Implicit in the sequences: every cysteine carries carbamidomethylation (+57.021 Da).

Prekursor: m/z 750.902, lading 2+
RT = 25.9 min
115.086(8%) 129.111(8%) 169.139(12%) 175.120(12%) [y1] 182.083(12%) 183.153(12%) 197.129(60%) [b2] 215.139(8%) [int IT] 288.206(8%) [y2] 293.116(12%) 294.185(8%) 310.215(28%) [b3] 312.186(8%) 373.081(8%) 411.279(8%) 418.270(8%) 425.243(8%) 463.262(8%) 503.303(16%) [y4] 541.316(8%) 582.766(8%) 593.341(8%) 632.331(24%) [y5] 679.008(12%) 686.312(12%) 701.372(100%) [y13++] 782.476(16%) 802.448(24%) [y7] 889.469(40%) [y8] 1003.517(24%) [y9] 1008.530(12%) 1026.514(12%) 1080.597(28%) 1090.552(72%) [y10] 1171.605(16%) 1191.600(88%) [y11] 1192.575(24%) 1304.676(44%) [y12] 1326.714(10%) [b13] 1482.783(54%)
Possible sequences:
- VPITSNSGIESQIR: 99%
Modified residues: none | Molecular formula: C63H109N19O23 | Calculated monoisotopic mass: 1499.7944 Da | Protein: Olee1-like protein (CEY00_Acc19133, A0A2R6QCJ2) | Residues: 118-131 | Precursor neutral mass: 1499.789 Da | Residues whose order the peaks leave open: G8-I9, S11-Q12

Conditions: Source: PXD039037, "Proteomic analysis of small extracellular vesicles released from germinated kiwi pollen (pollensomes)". Sample from Actinidia chinensis. Extracellular vesicles (pollensomes) were isolated from the medium of kiwi pollen germinated in vitro and profiled by proteomics. The aim was to characterise the vesicle proteome and its markers such as ALIX homolog. Experimental condition: material: extracellular vesicles from pollen; treatment: germinated pollen; medium: germination medium (10% sucrose, boric acid, calcium nitrate). Proteolysis was carried out with trypsin. MS instrument: TripleTOF 6600.